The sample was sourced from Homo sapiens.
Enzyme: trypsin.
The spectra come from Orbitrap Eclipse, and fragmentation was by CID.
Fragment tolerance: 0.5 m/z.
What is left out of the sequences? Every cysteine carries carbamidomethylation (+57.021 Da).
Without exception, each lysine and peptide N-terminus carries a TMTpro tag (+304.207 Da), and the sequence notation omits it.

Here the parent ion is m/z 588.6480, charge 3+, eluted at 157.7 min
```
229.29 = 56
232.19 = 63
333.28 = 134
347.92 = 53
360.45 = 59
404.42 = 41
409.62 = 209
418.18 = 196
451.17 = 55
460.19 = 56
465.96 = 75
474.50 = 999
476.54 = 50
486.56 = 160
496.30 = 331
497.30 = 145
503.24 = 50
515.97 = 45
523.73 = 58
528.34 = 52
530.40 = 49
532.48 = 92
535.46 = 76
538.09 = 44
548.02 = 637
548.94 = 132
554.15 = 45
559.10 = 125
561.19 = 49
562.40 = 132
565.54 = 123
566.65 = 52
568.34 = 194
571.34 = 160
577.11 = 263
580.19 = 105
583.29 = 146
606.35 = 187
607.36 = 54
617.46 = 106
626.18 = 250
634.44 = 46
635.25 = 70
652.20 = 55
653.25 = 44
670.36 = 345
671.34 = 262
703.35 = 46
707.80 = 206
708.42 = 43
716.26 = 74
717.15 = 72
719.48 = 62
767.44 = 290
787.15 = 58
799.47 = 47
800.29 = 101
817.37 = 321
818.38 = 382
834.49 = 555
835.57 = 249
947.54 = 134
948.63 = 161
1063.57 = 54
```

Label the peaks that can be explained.
y2 at 232.19, y3 at 333.28, b1 at 404.42, y7(2+) at 409.62, b6(2+) at 474.50, y4 at 496.30, y4 iso1 at 497.30, b2 at 535.46, b7(2+) at 548.02, y10(2+) at 580.19, y5 at 583.29, b3 at 606.35, b3 iso1 at 607.36, y6 at 670.36, b4 at 719.48, y7 at 817.37, b5 at 834.49, b5 iso1 at 835.57, b6 at 947.54

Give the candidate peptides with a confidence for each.
VMALDIFSSYTGR (confidence 99%)

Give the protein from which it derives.
Multiple PDZ domain protein (MPDZ, O75970), residues 1108 to 1120.

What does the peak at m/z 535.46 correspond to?
m/z 535.46 is b2: the first 2 residues (VM), charge 1+.